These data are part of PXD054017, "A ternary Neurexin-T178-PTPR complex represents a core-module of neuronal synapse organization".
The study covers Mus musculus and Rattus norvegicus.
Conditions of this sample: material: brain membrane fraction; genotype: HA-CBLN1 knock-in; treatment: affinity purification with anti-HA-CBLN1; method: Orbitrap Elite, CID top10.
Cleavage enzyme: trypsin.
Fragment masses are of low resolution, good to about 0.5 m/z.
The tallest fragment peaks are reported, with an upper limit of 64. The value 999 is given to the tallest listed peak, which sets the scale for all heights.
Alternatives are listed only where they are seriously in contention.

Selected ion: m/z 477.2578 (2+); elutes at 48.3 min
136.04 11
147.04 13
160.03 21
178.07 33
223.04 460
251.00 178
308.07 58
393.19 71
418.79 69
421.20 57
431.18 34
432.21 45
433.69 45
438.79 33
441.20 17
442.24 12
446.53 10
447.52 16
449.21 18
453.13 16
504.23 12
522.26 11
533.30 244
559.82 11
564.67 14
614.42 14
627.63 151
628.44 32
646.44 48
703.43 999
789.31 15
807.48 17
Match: SYGITWVK 0.99
PTMs: none
Calculated monoisotopic mass: 952.5018 Da
Explained intensity: 80%
Backbone bonds with an ion: 5 of 7
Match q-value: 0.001
Observed mass: 952.501 Da
Specificity: one end was not made by the enzyme
Fragment assignments: 136.04 [Y immonium]; 223.04 [a2]; 251.00 [b2]; 308.07 [b3]; 393.19 [a4]; 421.20 [b4]; 432.21 [y3]; 433.69 [y7^2]; 522.26 [b5]; 533.30 [y4]; 646.44 [y5]; 703.43 [y6]